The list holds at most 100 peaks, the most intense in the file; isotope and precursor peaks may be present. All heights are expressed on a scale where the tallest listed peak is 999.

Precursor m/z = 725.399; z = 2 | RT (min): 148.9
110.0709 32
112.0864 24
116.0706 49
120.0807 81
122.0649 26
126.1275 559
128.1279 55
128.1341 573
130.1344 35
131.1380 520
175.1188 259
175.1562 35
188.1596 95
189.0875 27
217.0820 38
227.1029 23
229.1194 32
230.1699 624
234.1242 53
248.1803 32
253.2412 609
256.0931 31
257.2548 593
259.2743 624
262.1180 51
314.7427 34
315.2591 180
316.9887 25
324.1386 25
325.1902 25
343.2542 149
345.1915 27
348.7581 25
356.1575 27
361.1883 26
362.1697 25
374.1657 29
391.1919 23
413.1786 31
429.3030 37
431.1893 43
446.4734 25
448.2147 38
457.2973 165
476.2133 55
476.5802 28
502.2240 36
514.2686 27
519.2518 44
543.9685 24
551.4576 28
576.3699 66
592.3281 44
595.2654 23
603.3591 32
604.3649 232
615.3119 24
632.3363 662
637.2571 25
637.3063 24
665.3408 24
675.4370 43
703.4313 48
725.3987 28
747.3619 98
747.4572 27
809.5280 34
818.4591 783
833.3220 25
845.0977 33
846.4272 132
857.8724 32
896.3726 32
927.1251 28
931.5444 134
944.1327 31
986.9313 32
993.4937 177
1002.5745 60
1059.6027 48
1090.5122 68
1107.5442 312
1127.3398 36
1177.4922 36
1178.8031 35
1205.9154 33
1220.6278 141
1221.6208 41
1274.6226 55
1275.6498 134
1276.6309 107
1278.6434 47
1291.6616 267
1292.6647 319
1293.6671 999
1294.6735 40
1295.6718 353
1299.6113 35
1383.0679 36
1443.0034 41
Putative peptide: (tmt)-LNFVDLAGSER
Confidence: near certain, 99%
Chemical formula: C61[13C]4H105N16[15N]O20 | Matched intensity: 52% | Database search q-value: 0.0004 | Protein match: Kinesin-like protein (MGAL_10B032452, A0A8B6EJE5) | Protein positions: 273-283 | Species: Mytilus galloprovincialis | Precursor neutral mass: 1448.783 Da | Order not fixed by the main ion series: S9-E10
Fragment ions: 175.1188 y1, 391.1919 y3, 448.2147 y4, 519.2518 y5, 632.3363 y6, 747.3619 y7, 846.4272 y8, 993.4937 y9, 1107.5442 y10, 343.2542 b1, 457.2973 b2, 604.3649 b3, 703.4313 b4, 818.4591 b5, 931.5444 b6, 1002.5745 b7, 1059.6027 b8, 374.1657 y3-NH3, 431.1893 y4-NH3, 502.2240 y5-NH3, 615.3119 y6-NH3, 1090.5122 y10-NH3, 315.2591 a1, 429.3030 a2, 576.3699 a3, 675.4370 a4, 725.3987 precursor++, 361.1883 int(NFV), 362.1697 int(FVD), 476.2133 int(NFVD), 112.0864 R-NH3 immonium, 120.0807 F immonium, 230.1699 cleaved tag, 126.1275 reporter ion, 128.1279 reporter ion, 128.1341 reporter ion, 130.1344 reporter ion, 131.1380 reporter ion

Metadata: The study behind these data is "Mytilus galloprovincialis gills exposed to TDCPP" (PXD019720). The sample originates from Mytilus galloprovincialis. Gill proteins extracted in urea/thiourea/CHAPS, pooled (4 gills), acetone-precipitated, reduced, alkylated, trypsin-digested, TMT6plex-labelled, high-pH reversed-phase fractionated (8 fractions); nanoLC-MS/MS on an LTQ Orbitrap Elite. Conditions of this sample: run type: fraction series; material: gills; mixed conditions: control, solvent control (acetone) and TDCPP 10 µg/L at 7 and 28 days; extract: high pH reversed-phase peptide fraction; fraction: fraction 5. Peptides were generated by digestion with trypsin. Which instrument? LTQ Orbitrap Elite.